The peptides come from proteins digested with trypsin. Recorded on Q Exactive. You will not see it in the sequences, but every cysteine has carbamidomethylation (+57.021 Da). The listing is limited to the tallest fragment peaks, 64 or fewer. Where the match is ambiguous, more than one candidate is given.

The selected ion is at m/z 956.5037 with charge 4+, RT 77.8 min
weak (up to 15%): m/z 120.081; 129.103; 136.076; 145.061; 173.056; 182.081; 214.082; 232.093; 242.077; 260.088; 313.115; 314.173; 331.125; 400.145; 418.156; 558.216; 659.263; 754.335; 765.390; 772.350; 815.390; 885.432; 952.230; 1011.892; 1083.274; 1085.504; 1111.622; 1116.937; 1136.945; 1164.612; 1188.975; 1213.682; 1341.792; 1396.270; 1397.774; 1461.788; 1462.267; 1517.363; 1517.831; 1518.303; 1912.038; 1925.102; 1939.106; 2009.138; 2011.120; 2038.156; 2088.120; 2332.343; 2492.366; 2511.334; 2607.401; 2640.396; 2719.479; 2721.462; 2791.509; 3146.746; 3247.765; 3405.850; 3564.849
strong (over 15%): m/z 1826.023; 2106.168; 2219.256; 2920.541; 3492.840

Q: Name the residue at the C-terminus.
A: Tyrosine (Y).

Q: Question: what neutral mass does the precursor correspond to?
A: Computed: 3821.986 Da. Method: (m/z − 1.00728) × 4.

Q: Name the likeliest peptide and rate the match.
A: DGSASGTTLLEALDCILPPTRPTDKPLRLPLQDVY (almost certain, 99%)

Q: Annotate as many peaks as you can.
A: 2106.168: y18 | 3492.840: y31 | 2219.256: y19 | 2920.541: y25 | 3405.850: y30 | 2607.401: y22 | 2791.509: y24 | 2492.366: y21 | 242.077: b3-H2O | 260.088: b3 | 2332.343: y20 | 3247.765: y28 | 1341.792: y11 | 313.115: b4-H2O | 3146.746: y27 | 173.056: b2 | 182.081: y1 | 2009.138: y17 | 400.145: b5-H2O | 136.076: immonium Y | 2088.120: y18-H2O | 1011.892: y26^3 | 1085.504: b12-H2O | 331.125: b4 | 558.216: b7-H2O | 1083.274: y28^3 | 1396.270: y24^2 | 418.156: b5 | 232.093: a3 | 772.350: b9-H2O | 314.173: int(LEA) | 1213.682: y10 | 1912.038: y16 | 1116.937: y29^3 | 659.263: b8-H2O | 952.230: parent-NH3^4 | 885.432: b10-H2O | 145.061: a2

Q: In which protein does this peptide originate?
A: Elongation factor 1-alpha 1 (Eef1a1, P10126), residues 220 to 254.

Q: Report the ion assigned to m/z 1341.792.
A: m/z 1341.792 is due to y11, that is, the last 11 residues (KPLRLPLQDVY), charge 1+.